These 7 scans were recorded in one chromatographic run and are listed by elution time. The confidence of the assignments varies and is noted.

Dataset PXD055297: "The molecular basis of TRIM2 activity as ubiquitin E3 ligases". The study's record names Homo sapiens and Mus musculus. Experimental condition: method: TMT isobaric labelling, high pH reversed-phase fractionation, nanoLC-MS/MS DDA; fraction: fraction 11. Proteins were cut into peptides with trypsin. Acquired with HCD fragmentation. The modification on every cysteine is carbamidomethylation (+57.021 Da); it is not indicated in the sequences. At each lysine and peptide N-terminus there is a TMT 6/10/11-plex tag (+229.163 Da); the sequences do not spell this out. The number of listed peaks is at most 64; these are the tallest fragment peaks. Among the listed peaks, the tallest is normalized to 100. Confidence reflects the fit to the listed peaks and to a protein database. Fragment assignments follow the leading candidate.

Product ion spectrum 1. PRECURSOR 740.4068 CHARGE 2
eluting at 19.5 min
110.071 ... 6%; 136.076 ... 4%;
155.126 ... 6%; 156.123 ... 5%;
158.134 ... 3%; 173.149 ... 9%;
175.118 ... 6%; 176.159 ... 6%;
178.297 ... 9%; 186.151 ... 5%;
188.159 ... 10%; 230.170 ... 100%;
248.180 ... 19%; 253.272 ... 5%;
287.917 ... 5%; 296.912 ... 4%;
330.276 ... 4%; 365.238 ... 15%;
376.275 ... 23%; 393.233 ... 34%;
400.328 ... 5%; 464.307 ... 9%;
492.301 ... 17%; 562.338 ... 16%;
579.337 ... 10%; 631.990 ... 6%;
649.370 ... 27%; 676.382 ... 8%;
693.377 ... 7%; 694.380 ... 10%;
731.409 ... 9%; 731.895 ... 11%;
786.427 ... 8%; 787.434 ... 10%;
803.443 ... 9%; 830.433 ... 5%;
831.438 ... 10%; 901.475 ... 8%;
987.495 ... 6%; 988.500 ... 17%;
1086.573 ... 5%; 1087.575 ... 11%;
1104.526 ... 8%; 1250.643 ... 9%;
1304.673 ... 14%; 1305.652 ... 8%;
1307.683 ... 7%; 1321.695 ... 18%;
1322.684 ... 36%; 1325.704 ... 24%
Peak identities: 376.275 = y1, 562.338 = y3, 649.370 = y4, 786.427 = y5, 987.495 = y7, 1086.573 = y8, 393.233 = b1, 492.301 = b2, 579.337 = b3, 693.377 = b4, 830.433 = b5, 365.238 = a1, 464.307 = a2, 110.071 = imm H, 136.076 = imm Y, 230.170 = tag ion, 694.380 = b4 13C, 787.434 = y5 13C, 831.438 = b5 13C, 988.500 = y7 13C, 1087.575 = y8 13C
Best match: YVSNHSGEK with an M+1 precursor [99%]
Modified residues: only the fixed ones | Protein's organism: Mus musculus | Residues the ladder does not order: G7-E8

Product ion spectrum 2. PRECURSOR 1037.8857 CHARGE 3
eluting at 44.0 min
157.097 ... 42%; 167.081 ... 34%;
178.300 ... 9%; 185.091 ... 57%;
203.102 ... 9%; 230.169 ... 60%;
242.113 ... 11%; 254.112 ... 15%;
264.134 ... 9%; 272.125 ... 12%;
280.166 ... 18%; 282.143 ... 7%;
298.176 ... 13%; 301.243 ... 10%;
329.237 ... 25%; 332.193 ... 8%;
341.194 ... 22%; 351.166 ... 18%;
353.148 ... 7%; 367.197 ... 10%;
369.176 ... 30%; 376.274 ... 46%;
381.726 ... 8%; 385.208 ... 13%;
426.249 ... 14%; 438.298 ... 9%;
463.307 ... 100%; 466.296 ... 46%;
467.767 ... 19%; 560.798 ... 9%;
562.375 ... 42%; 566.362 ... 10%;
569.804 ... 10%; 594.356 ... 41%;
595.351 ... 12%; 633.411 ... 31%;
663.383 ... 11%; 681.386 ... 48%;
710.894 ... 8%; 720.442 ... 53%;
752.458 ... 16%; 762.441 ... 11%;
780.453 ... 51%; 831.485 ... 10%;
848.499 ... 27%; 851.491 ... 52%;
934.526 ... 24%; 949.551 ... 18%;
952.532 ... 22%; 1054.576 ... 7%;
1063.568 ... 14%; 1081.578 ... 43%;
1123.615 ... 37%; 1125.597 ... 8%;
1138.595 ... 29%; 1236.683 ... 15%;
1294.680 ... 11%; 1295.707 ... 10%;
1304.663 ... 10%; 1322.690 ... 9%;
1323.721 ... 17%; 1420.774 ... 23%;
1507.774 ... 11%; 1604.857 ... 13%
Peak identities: 376.274 = y1, 463.307 = y2, 562.375 = y3, 633.411 = y4, 720.442 = y5, 848.499 = y6, 949.551 = y7, 1123.615 = y9, 1236.683 = y10, 1323.721 = y11, 1420.774 = y12, 710.894 = y12(2+), 1604.857 = y14, 329.237 = b1, 466.296 = b2, 594.356 = b3, 681.386 = b4, 341.194 = b4(2+), 780.453 = b5, 851.491 = b6, 426.249 = b6(2+), 952.532 = b7, 1081.578 = b8, 1138.595 = b9, 569.804 = b9(2+), 1322.690 = b11, 663.383 = b4-18, 332.193 = b4-18(2+), 762.441 = b5-18, 381.726 = b5-18(2+), 934.526 = b7-18, 467.767 = b7-18(2+), 1063.568 = b8-18, 560.798 = b9-18(2+), 1304.663 = b11-18, 301.243 = a1, 438.298 = a2, 566.362 = a3, 752.458 = a5, 157.097 = internal PS-28, 167.081 = internal PS-18, 185.091 = internal PS, 242.113 = internal GPS, 254.112 = internal SPS-18, 264.134 = internal PSP-18, 272.125 = internal SPS, 280.166 = internal PSL-18, 282.143 = internal PSP, 298.176 = internal PSL, 369.176 = internal PSPS, 385.208 = internal SPSL, 230.169 = tag ion
Best match: VHQSVATEGPSPSPSPSLSSTQSAVSK with an M+1 precursor [99%]
Modified residues: only the fixed ones | Protein's organism: Mus musculus | Residues the ladder does not order: P10-S11, P12-S13, P14-S15

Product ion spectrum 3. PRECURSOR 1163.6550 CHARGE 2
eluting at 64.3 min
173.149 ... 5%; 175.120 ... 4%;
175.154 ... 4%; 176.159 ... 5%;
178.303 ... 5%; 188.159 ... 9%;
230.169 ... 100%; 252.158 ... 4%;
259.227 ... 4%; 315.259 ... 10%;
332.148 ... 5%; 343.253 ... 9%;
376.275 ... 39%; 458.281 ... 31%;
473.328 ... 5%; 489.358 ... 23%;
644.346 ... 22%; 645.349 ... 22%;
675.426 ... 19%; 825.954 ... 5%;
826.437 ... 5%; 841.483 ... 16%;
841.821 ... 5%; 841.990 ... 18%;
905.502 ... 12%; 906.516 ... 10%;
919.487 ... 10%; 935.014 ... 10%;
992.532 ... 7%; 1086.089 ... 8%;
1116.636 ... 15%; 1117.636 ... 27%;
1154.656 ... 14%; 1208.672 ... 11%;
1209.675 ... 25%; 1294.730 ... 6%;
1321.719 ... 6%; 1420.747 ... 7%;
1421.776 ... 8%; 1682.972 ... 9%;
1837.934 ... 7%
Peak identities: 376.275 = y1, 489.358 = y2, 675.426 = y4, 905.502 = y6, 1208.672 = y9, 343.253 = b1, 458.281 = b2, 644.346 = b4, 1116.636 = b6, 315.259 = a1, 230.169 = tag ion, 645.349 = b4 13C, 1117.636 = b6 13C, 1209.675 = y9 13C
Best match: IDADKDGFVTEGELK with an M+2 precursor [99%]
Modified residues: only the fixed ones | Residues the ladder does not order: A3-D4, K5-D6, G7-V9, T10-E11, G12-E13

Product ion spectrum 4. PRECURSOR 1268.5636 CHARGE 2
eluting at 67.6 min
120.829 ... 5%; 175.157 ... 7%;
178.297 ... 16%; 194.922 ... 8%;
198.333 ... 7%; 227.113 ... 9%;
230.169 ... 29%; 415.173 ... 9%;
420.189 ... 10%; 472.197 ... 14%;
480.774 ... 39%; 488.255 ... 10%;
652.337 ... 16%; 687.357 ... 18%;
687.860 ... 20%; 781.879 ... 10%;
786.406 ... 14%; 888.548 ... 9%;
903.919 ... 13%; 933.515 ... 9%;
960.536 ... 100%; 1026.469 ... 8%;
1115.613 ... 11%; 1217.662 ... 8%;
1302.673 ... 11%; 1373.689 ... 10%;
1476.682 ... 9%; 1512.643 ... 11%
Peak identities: 488.255 = b2, 960.536 = b4, 1302.673 = b8, 1373.689 = b9, 903.919 = b14(2+), 1026.469 = b17(2+), 420.189 = y5-64, 230.169 = tag ion
Best match: EEKDPGMGAMGGMGGGMGGGM(ox)F with an M+1 precursor [50%] / EEKDPGMGAMGGMGGGM(ox)GGGMF with an M+1 precursor [20%] / EEKDPGMGAMGGM(ox)GGGMGGGMF with an M+1 precursor [10%] / EEKDPGMGAM(ox)GGMGGGMGGGMF with an M+1 precursor [5%]
Positional isomers that this scan does not fully resolve.

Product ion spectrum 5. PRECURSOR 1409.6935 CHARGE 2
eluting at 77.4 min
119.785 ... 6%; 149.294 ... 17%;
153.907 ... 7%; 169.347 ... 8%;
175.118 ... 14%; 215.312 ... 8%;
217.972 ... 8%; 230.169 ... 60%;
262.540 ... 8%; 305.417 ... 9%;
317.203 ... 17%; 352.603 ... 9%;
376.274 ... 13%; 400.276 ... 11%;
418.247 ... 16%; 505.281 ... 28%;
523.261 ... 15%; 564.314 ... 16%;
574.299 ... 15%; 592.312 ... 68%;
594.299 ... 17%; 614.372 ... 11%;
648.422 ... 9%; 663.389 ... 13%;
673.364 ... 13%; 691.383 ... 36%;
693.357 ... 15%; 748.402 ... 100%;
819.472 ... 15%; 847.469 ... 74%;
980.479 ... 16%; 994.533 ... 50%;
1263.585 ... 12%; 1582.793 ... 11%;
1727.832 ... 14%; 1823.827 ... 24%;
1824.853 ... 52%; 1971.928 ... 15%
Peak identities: 175.118 = y1, 523.261 = y5, 594.299 = y6, 693.357 = y7, 980.479 = y10, 1263.585 = y13, 1823.827 = y19, 317.203 = b1, 418.247 = b2, 505.281 = b3, 592.312 = b4, 691.383 = b5, 748.402 = b6, 847.469 = b7, 994.533 = b8, 574.299 = b4-18, 673.364 = b5-18, 564.314 = a4, 663.389 = a5, 819.472 = a7, 230.169 = tag ion
Best match: STSSVGVFPSGATFGPETGEVAGSGFR with an M+1 precursor [99%]
Modified residues: only the fixed ones | Protein's organism: Mus musculus | Residues the ladder does not order: P9-F14, G15-E17, T18-E20, G23-F26

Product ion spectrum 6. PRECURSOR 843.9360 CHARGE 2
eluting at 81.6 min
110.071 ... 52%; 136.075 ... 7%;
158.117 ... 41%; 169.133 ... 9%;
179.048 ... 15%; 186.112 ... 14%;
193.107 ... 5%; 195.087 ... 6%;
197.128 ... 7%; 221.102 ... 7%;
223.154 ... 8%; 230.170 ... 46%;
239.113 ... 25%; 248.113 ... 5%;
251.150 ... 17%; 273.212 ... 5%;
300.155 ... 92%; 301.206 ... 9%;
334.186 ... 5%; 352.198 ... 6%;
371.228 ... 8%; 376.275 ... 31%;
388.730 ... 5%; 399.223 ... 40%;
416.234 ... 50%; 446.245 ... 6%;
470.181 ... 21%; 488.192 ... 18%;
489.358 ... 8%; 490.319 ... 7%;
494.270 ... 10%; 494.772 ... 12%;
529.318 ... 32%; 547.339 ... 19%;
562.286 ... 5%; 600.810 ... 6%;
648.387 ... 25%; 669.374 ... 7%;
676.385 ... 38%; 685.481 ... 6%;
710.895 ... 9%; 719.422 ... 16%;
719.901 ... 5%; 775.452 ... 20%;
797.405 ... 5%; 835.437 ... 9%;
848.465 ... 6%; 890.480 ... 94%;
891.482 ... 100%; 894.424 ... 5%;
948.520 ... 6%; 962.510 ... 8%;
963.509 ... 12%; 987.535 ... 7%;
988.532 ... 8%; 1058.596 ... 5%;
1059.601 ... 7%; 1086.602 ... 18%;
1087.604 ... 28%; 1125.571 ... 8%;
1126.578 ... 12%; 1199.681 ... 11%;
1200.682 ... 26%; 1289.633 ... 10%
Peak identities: 179.048 = y1, 488.192 = y4, 301.206 = b1, 416.234 = b2, 529.318 = b3, 676.385 = b4, 775.452 = b5, 890.480 = b6, 987.535 = b7, 1086.602 = b8, 1199.681 = b9, 470.181 = y4-18, 273.212 = a1, 648.387 = a4, 334.186 = internal LHT-18, 352.198 = internal LHT, 110.071 = imm H, 230.170 = tag ion, 891.482 = b6 13C, 988.532 = b7 13C
Best match: ADIFVDPVLHTAC [99%]
Modified residues: only the fixed ones | Specificity: one end was not made by the enzyme | Residues the ladder does not order: H10-A12

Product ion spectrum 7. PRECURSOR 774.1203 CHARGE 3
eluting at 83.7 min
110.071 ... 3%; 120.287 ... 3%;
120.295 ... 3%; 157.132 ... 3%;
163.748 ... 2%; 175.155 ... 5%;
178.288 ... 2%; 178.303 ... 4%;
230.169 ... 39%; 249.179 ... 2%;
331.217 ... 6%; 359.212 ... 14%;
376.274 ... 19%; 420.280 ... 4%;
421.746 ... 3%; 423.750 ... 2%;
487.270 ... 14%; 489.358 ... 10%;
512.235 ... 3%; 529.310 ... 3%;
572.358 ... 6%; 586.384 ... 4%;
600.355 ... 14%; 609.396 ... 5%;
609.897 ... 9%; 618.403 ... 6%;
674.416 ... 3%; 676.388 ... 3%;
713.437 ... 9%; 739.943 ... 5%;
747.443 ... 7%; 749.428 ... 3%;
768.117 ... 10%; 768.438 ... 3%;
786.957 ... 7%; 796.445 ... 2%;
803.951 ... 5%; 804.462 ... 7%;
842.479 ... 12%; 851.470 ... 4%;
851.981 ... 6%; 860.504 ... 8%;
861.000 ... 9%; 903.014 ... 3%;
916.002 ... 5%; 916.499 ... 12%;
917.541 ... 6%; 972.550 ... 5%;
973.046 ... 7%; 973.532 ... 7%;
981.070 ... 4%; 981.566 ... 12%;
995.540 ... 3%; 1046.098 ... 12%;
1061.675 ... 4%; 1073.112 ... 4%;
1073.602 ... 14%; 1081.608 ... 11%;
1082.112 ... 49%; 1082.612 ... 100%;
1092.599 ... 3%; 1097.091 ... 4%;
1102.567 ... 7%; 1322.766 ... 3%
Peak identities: 376.274 = y1, 489.358 = y2, 618.403 = y3, 747.443 = y4, 609.396 = y6(2+), 803.951 = y9(2+), 860.504 = y10(2+), 981.070 = y12(2+), 359.212 = b1, 487.270 = b2, 600.355 = b3, 713.437 = b4, 842.479 = b5, 973.532 = b6, 1102.567 = b7, 786.957 = b9(2+), 851.470 = b10(2+), 916.002 = b11(2+), 972.550 = b12(2+), 851.981 = y10-17(2+), 331.217 = a1, 572.358 = a3, 768.117 = precursor-17(3+), 230.169 = tag ion, 609.897 = y6(2+) 13C, 861.000 = y10(2+) 13C, 916.499 = b11(2+) 13C, 973.046 = b12(2+) 13C, 981.566 = y12(2+) 13C
Best match: EQIIEMELKEEIK with an M+1 precursor [99%]
Modified residues: only the fixed ones | Protein's organism: Mus musculus | Residues the ladder does not order: L8-K9